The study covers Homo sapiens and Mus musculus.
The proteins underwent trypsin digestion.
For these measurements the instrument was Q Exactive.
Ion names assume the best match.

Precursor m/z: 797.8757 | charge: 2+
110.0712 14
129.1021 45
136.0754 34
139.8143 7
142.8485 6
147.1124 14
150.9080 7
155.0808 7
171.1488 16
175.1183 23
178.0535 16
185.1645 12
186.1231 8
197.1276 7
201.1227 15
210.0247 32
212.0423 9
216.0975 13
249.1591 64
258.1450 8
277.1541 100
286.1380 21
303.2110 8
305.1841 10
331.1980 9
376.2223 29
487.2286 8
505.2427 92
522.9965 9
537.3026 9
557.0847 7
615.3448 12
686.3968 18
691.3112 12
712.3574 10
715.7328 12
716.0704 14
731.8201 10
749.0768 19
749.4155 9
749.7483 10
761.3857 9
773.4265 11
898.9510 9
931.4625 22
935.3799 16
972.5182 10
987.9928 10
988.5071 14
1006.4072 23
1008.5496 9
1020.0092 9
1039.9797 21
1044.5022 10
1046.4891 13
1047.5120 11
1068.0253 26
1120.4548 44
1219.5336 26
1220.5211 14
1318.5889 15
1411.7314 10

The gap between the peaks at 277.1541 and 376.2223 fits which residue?
Taking the difference yields 99.0682, in agreement with valine (V), residue mass 99.0684.

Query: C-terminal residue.
K (lysine).

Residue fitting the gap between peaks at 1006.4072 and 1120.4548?
Gap: 114.0476 | Match: asparagine (N) | Residue mass: 114.0429

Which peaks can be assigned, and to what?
{"y1": 147.1124, "y5": 505.2427, "y7": 691.3112, "y9": 935.3799, "y10": 1006.4072, "y11": 1120.4548, "y12": 1219.5336, "y13": 1318.5889, "b2": 277.1541, "b3": 376.2223, "y1-18": 129.1021, "y5-18": 487.2286, "a2": 249.1591, "internal PG": 155.0808, "immonium Y": 136.0754}

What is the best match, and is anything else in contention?
YLVVNADEGEPGTCK
Conf.: almost certain, 99%

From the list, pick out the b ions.
b2 and b3.

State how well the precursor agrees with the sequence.
The theoretical value, m/z 797.8745, yields a relative error of +1.5 ppm.

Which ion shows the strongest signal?
mz=277.1541; ion=b2; description=the first 2 residues (YL), charge 1+